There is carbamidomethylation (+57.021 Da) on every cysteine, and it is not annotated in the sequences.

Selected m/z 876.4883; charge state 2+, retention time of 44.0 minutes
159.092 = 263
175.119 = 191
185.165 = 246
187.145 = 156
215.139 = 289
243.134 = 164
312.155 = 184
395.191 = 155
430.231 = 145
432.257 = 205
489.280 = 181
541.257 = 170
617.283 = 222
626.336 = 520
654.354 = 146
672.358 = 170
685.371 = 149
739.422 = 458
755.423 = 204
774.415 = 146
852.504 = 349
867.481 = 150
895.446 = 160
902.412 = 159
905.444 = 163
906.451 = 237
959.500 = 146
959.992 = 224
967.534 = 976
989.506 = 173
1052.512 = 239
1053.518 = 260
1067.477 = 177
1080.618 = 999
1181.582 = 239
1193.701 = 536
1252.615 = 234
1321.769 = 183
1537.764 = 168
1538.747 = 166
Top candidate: ELSTQLIDIIHTAAAR
Estimated probability: 0.99
Modified residues: none; Chemical formula: C76H130N22O25; Theoretical neutral mass: 1750.9577 Da; Precursor mass error: +2.5 ppm; Cleavages seen: 10 of 15; From protein: Testis-expressed protein 10 (TEX10, Q9NXF1); Organism: Homo sapiens; Precursor neutral mass: 1750.962 Da; Stretches of unproven order: E1-L2, S3-T4, T12-A15
Identified fragments: 175.119 is y1, 215.139 is a2, 243.134 is b2, 312.155 is b3-18, 430.231 is internal LSTQ, 489.280 is y5, 541.257 is b5-18, 626.336 is y6, 672.358 is b6, 739.422 is y7, 755.423 is y14(2+), 852.504 is y8, 867.481 is precursor-18(2+), 967.534 is y9, 1080.618 is y10, 1193.701 is y11, 1321.769 is y12

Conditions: Source species: Homo sapiens. Recorded for this sample: run type: fraction series; strain: Hep3B; material: cells; health: hepatocellular carcinoma; method: Q Exactive, data-dependent LC-MS/MS; fraction: fraction 16. Fragmentation was carried out by HCD.